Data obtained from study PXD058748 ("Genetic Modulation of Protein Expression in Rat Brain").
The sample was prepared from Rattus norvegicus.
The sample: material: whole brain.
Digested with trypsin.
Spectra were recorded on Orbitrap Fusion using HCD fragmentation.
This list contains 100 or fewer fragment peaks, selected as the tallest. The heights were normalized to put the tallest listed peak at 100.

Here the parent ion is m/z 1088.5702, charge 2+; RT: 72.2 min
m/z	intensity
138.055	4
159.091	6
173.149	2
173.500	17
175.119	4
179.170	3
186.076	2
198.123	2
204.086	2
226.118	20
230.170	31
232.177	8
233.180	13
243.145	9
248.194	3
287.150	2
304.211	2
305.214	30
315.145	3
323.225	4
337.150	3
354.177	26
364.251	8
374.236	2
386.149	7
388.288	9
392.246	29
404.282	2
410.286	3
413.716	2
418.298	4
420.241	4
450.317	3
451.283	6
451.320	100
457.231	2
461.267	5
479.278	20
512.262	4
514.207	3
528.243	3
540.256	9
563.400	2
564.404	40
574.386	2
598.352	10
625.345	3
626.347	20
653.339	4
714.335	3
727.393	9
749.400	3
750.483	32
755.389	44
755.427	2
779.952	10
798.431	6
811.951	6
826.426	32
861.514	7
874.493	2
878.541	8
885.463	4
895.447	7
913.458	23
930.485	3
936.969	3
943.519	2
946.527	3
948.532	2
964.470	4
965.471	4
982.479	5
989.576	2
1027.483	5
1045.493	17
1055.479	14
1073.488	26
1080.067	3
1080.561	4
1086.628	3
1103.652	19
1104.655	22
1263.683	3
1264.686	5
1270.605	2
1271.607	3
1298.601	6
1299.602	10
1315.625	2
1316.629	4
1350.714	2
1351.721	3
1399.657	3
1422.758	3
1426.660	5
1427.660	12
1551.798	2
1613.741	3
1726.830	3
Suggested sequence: [+304.2071]-SSFEASC[+57.0215]PQQWIK[+304.2071]
Probability: 0.99
Modifications: a TMTpro tag on the N-terminus, carbamidomethylation on C7 and a TMTpro tag on K13; Calculated mass: 2175.1280 Da; Precursor mass error: -1.0 ppm; Taxon: Rattus norvegicus; Residues whose order the peaks leave open: P8-Q9
Annotated peaks:
451.320,y1
755.389,b4
564.404,y2
750.483,y3
826.426,b5
305.214,intact tag
392.246,b1
354.177,int PQQ
1073.488,b7
913.458,b6
1104.655,y6+i
479.278,b2
226.118,int PQ
626.347,b3
1103.652,y6
1045.493,a7
1055.479,b7-H2O
598.352,a3
540.256,int PQQW
727.393,a4
364.251,a1
878.541,y4
895.447,b6-H2O
861.514,y4-NH3
386.149,int C[+57.0215]PQ
159.091,imm W
451.283,a2
798.431,a5
1298.601,b9
1426.660,b10
461.267,b2-H2O
653.339,int PQQWI
885.463,a6
1351.721,y8+i
315.145,int QW
514.207,int C[+57.0215]PQQ
1263.683,y7
1086.628,y6-NH3
1271.607,a9+i
989.576,y5-NH3
198.123,int PQ-CO
1270.605,a9
1350.714,y8
287.150,int QW-CO